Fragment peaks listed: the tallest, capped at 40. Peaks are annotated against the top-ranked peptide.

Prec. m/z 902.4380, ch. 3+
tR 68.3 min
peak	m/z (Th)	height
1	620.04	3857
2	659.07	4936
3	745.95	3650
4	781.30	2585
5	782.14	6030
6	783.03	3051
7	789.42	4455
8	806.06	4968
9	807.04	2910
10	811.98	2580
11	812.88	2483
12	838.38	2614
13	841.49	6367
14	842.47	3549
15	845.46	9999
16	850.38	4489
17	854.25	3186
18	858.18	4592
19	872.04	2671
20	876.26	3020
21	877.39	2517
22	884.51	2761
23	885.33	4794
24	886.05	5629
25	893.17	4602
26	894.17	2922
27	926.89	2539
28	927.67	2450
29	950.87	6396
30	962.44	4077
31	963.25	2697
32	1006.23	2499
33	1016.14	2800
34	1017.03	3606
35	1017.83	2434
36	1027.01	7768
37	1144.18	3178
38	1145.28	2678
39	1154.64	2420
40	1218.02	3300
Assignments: 620.04 y6, 806.06 y8 +GE, 893.17 y9 +S, 1006.23 y10 +L, 745.95 y15^2, 781.30 y16^2 +A, 845.46 y18^2 +GA, 926.89 y19^2 +Y, 962.44 y20^2 +A, 1218.02 y25^2, 782.14 b8, 1016.14 b10 +AY, 850.38 b18^2, 783.03 b8 M+1, 807.04 y8 M+1, 894.17 y9 M+1
Proposed peptide: GVNPDEAVAYGAAVQGSILSGEGGEETK [90%]
Monoisotopic mass: 2704.2828 Da
Share of listed intensity explained: 42%
Backbone bonds with an ion: 10 of 27
Neutral mass: 2704.292 Da
Residues the ladder does not order: G1-N3, P4-V8, G11-A12, V14-I18, G21-E22, G23-K28

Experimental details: The protein sample was treated with trypsin for digestion. The data were collected using CID fragmentation. The fragment scans are low resolution (about ±0.5 m/z).